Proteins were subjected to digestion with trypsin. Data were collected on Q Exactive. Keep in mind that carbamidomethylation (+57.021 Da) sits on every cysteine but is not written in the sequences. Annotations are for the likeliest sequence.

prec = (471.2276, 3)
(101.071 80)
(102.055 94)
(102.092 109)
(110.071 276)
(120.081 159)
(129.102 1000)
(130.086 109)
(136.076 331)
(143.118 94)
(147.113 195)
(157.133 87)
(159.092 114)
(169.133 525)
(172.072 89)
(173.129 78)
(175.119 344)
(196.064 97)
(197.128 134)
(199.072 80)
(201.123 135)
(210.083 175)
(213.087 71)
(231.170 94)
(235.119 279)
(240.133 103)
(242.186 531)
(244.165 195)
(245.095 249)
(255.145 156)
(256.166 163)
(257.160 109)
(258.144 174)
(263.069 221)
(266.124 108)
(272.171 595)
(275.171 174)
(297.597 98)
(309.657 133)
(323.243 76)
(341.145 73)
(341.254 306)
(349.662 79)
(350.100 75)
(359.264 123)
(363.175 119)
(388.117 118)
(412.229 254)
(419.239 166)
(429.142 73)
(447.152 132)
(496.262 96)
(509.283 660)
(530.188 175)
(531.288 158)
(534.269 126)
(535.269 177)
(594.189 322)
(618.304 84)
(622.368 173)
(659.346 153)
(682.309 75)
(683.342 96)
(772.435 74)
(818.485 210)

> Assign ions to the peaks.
[(147.113, "y1"), (275.171, "y2"), (412.229, "y3"), (509.283, "y4"), (255.145, "y4 2+"), (622.368, "y5"), (818.485, "y7"), (263.069, "b2"), (350.100, "b3"), (447.152, "b4"), (594.189, "b5"), (129.102, "y1-H2O"), (130.086, "y1-NH3"), (257.160, "y2-H2O"), (258.144, "y2-NH3"), (199.072, "b2-CH4SO"), (429.142, "b4-H2O"), (530.188, "b5-CH4SO"), (363.175, "internal-PHQ"), (101.071, "imm(Q)"), (110.071, "imm(H)")]

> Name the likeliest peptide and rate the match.
  M(+15.99)DSPM(+15.99)PVIPHQK [0.99]

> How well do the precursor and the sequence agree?
Expected m/z 471.2285; deviation -1.8 ppm.

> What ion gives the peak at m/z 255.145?
At m/z 255.145: y4 2+, corresponding to the last 4 residues (PHQK), charge 2+.

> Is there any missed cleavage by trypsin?
No, none.